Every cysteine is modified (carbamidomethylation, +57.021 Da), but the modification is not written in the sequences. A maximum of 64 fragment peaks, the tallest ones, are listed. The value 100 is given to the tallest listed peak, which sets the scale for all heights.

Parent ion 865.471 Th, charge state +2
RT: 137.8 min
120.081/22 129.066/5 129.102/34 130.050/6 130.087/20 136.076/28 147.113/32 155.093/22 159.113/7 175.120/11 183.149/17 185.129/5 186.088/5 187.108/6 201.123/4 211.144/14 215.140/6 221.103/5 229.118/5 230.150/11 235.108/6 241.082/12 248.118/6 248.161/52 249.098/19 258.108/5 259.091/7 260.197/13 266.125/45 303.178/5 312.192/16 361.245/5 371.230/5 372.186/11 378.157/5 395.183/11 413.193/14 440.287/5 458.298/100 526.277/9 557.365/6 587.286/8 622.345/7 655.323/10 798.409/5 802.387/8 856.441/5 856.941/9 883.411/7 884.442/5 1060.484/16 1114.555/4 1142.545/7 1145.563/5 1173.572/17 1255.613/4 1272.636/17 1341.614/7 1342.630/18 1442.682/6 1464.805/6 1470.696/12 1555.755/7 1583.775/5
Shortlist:
- HQFLEFSGNLVPITK	99%
Share of listed intensity explained: 66%
Cleavages seen: 11 of 14
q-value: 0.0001
From protein: AO13 ankyrin (unc-44, Q17343)
Location: 1393-1407
Taxon: Caenorhabditis elegans
Precursor neutral mass: 1728.927 Da
Annotated peaks: y1 +K at 147.11, y2 +T at 248.16, y3 +I at 361.25, y4 +P at 458.30, y5 +V at 557.37, y13 at 1464.81, b2 +HQ at 266.13, b3 +F at 413.19, b4 +L at 526.28, b5 +E at 655.32, b6 +F at 802.39, b9 +SGN at 1060.48, b10 +L at 1173.57, b10++ at 587.29, b11 +V at 1272.64, y1-H2O at 129.10, y1-NH3 at 130.09, y2-H2O at 230.15, y4-H2O at 440.29, b2-NH3 at 249.10, b3-H2O at 395.18, b11-NH3 at 1255.61, int(PI-CO) at 183.15, int(PI) at 211.14, int(IT) at 215.14, int(FS) at 235.11, int(PIT) at 312.19, int(SGNL) at 372.19, imm(F) at 120.08

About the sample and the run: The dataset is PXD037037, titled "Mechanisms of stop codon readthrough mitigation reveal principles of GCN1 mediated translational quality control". Organisms in this study: Caenorhabditis elegans and Homo sapiens. Cleavage enzyme: trypsin. How were the spectra acquired? On Q Exactive HF, using HCD.